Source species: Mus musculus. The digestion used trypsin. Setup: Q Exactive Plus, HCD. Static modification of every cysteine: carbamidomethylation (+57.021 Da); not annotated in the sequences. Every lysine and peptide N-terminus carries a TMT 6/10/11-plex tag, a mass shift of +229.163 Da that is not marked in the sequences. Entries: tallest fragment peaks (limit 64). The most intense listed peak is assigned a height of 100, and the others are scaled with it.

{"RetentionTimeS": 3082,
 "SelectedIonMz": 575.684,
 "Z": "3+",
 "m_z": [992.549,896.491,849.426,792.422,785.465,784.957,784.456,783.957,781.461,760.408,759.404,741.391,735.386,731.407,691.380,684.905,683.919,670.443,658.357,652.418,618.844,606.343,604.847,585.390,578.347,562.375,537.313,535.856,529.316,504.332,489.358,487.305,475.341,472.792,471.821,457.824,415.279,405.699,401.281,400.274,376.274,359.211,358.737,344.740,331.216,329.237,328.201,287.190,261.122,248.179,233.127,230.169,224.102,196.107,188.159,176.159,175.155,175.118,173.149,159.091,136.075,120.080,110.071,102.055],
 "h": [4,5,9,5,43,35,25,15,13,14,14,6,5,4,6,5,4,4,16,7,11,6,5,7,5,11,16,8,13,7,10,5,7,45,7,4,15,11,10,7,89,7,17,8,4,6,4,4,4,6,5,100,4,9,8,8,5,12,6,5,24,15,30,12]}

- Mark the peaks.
  - immonium E, 102.055
- immonium Y, 136.075
- intact tag, 230.169
- a1, 331.216
- b2++, 358.737
- b1, 359.211
- y1, 376.274
- b3++, 415.279
- b4++, 472.792
- y2, 489.358
- b5++, 537.313
- b6++, 618.844
- y3, 652.418
- y7++, 683.919
- y4, 781.461
- y5, 896.491
- y6-NH3, 992.549

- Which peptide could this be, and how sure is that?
  EKLDEYIK
Match probability: 99%